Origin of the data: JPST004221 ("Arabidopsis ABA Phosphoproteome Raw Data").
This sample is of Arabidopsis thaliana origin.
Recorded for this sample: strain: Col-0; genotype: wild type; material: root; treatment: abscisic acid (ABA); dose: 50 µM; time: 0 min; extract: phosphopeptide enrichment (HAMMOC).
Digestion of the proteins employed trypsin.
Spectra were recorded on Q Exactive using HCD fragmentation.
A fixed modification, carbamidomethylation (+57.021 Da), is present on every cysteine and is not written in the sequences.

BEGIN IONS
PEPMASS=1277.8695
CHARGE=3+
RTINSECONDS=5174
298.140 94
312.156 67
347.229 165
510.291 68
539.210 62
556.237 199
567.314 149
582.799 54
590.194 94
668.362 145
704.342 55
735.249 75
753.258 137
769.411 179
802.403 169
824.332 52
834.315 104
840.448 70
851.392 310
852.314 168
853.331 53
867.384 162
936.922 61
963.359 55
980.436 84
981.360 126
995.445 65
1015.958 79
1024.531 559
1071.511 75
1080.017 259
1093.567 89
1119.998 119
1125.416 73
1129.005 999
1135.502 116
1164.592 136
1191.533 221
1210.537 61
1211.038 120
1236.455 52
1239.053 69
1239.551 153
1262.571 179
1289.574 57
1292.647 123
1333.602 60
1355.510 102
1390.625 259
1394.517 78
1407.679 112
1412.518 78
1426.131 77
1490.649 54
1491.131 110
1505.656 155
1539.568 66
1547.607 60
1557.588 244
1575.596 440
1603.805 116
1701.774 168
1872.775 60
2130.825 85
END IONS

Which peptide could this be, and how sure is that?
{"TEDEDYVEGSETGYPEASGNPVDGAAS(ph)PSATTGYVTK": "99%"}

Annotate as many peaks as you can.
298.140 int. PEA, 312.156 int. PVD, 347.229 y3, 510.291 y4, 556.237 int. PEASGN, 567.314 y5, 582.799 y12-H3PO4++, 590.194 b5, 668.362 y6, 704.342 y15-H3PO4++, 735.249 b6-H2O, 753.258 b6, 769.411 y7, 802.403 y17-H3PO4++, 834.315 b7-H2O, 840.448 y8, 851.392 y17++, 936.922 y19++, 963.359 b8-H2O, 980.436 y20++, 981.360 b8, 1015.958 y21++, 1024.531 y10, 1080.017 y23-H3PO4++, 1119.998 y23-H2O++, 1125.416 b10, 1129.005 y23++, 1164.592 y12-H3PO4, 1191.533 y11, 1210.537 y24++, 1211.038 y24++ isotope, 1236.455 b11-H2O, 1239.053 y25++, 1239.551 y25++ isotope, 1262.571 y12, 1289.574 y26++, 1292.647 y14-H3PO4, 1333.602 y13, 1355.510 b12, 1390.625 y14, 1394.517 b13-H2O, 1407.679 y15-H3PO4, 1426.131 y29++, 1490.649 y30++, 1505.656 y15, 1547.607 a14, 1557.588 b14-H2O, 1575.596 b14, 1603.805 y17-H3PO4, 1701.774 y17, 2130.825 b20

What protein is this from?
Beta-adaptin-like protein C (BETAC-AD, O81742), residues 593 to 629; the same sequence is also encoded elsewhere (other genes: 1).

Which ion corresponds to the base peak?
Identity of m/z 1129.005: y23++ - the last 23 residues (PEASGNPVDGAASPSATTGYVTK), charge 2+.

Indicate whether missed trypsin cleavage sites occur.
None.